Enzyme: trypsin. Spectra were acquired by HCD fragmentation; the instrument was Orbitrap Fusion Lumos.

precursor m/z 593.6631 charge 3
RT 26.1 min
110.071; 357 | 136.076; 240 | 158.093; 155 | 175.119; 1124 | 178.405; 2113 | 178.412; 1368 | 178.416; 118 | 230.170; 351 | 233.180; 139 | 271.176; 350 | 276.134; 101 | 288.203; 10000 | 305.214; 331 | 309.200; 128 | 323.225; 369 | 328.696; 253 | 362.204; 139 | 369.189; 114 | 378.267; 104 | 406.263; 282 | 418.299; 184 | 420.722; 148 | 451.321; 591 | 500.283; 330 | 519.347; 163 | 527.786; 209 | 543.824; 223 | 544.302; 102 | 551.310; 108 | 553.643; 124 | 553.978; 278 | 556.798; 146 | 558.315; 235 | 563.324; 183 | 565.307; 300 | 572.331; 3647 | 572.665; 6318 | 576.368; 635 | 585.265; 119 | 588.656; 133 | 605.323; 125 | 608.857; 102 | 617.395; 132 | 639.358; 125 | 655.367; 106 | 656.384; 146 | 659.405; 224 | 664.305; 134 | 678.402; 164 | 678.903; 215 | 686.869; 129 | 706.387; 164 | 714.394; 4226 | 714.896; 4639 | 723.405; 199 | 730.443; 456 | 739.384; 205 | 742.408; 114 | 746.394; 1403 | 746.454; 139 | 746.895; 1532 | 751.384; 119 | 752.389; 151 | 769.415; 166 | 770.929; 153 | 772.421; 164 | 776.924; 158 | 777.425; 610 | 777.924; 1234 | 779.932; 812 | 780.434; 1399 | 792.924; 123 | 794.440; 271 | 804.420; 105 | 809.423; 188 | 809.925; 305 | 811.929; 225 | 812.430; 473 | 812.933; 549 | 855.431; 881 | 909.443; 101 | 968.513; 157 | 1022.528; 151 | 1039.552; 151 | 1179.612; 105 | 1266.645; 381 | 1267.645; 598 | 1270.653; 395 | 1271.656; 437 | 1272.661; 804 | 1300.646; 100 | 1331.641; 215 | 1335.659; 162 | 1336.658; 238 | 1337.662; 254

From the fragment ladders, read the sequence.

Precursor at m/z 593.6631 and 3+, hence neutral mass 1777.967 Da.

Stepping through the y ions from the C-terminus, beginning from water plus a proton (19.018):
y1 175.119: +156.101 = R
y2 288.203: +113.084 = L/I
y4 500.283: +212.080 = maybe D + P; order not shown
y5 656.384: +156.101 = R
Subtract the last y ion from the whole peptide (MH+): 1122.59 = an unread stretch

The b series goes from the N-terminus, and its starting value is a proton (1.007):
b1 406.263: +405.256 = T with the terminal +304.21
b2 519.347: +113.084 = L/I
b3 576.368: +57.021 = G
b4 723.405: +147.037 = M(+15.99)
b5 794.440: +71.035 = A

Given the precursor mass, the b ion at 794.440 and the y ion at 656.384 break bonds that are 329.16 apart: an unread stretch

Sequence with mass gaps: (tmtpro)-TLGM(ox)A(329.16 Da)R(212.080 Da)LR. Read L as L or I.

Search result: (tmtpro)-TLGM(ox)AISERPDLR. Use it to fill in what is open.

329.16 = ISE (calculated 329.159)
212.080 = PD (calculated 212.080)
Peptide mass: 1777.968 Da (calculated).

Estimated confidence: 99%
Fragment ions: y2 at 288.203, parent-CH4SO 3+ M+1 at 572.665, parent-CH4SO 3+ at 572.331, b11 2+ M+1 at 746.895, b11 2+ at 746.394, y1 at 175.119, y7-NH3 at 855.431, b3 at 576.368, b5-CH4SO at 730.443, y2-NH3 at 271.176, tag ion at 305.214, y4 at 500.283, b1 at 406.263, b5 at 794.440, y5 2+ at 328.696, b4-CH4SO at 659.405, b4 at 723.405, b2 at 519.347, y8-NH3 at 968.513, y1-NH3 at 158.093, y9-NH3 at 1039.552, y5 at 656.384, y5-NH3 at 639.358, internal-RPD at 369.189, a1 at 378.267